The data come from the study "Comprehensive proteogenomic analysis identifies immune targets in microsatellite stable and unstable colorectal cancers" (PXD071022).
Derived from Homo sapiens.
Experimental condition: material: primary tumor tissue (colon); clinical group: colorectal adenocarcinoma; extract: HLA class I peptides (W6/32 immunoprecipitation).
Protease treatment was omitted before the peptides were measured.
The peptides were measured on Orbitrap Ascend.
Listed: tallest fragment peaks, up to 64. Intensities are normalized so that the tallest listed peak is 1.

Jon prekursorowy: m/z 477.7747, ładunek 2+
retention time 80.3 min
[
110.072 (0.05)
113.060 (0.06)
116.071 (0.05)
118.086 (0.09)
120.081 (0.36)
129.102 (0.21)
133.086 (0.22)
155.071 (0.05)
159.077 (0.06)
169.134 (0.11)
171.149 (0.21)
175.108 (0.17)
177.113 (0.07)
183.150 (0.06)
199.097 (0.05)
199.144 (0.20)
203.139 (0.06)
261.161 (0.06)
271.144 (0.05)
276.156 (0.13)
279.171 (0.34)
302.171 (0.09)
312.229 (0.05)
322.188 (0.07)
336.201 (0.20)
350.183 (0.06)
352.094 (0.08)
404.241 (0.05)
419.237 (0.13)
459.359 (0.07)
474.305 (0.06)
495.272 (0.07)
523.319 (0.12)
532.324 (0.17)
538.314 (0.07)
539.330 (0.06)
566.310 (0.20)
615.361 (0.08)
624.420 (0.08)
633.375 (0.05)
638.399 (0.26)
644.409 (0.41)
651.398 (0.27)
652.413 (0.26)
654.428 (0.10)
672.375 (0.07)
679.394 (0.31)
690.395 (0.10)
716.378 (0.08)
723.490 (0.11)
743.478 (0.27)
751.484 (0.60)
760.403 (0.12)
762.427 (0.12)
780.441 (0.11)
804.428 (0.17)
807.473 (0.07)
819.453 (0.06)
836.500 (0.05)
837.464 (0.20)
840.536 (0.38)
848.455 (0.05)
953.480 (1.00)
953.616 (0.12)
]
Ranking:
* FPIHAITGV	high
Elemental formula: C46H71N11O11 | Monoisotopic mass: 953.5335 Da | Precursor mass error: +1.5 ppm | Explained intensity: 28% | Bonds covered: 6 of 8 | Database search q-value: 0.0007 | Protein match: Unconventional myosin-IXb (MYO9B, Q13459) | Location: 1762-1770 | Order not shown by the fragments: P2-H4
Peak annotations:
  110.072 H immonium
  118.086 y1
  120.081 F immonium
  175.108 y2
  276.156 y3
  322.188 int. IHA
  404.241 y8²⁺
  419.237 b8²⁺
  495.272 b4
  532.324 int. PIHAI
  538.314 a5
  566.310 b5
  633.375 int. PIHAIT
  651.398 a6
  679.394 b6
  762.427 b7-H2O
  780.441 b7
  807.473 y8
  819.453 b8-H2O
  837.464 b8